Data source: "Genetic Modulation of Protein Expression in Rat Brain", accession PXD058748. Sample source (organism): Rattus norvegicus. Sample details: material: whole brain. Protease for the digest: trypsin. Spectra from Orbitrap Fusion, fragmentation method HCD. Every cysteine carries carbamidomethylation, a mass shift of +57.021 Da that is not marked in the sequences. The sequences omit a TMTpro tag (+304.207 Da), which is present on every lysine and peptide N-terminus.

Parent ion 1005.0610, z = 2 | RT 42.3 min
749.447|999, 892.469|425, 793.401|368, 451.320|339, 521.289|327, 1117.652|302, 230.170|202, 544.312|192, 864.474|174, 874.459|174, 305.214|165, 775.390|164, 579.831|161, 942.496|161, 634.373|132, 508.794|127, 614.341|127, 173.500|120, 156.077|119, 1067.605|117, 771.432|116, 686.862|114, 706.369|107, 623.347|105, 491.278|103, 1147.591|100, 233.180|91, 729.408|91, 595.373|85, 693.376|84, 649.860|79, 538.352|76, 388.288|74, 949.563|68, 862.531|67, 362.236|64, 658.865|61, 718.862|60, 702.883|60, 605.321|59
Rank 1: GEGGTSVPASLPGGSK
Confidence: 99%
Modifications: only the fixed ones | Chemical formula: C74[13C]14H147N19[15N]4O29 | Precursor error: -0.6 ppm | Matched intensity: 58% | Bonds covered: 12 of 15 | Protein: Zfp385a protein (Zfp385a, B2RYC6) | Position in protein: 205-220 | Order not shown by the fragments: P8-A9, P12-G13
Assignments: 305.214 is tag ion | 362.236 is b1+ | 451.320 is y1+ | 491.278 is b2+ | 538.352 is y2+ | 595.373 is y3+ | 605.321 is b4+ | 706.369 is b5+ | 749.447 is y5+ | 775.390 is b6-H2O+ | 793.401 is b6+ | 862.531 is y6+ | 864.474 is a7+ | 874.459 is b7-H2O+ | 892.469 is b7+ | 949.563 is y7+ | 1117.652 is y9+ | 1147.591 is b10+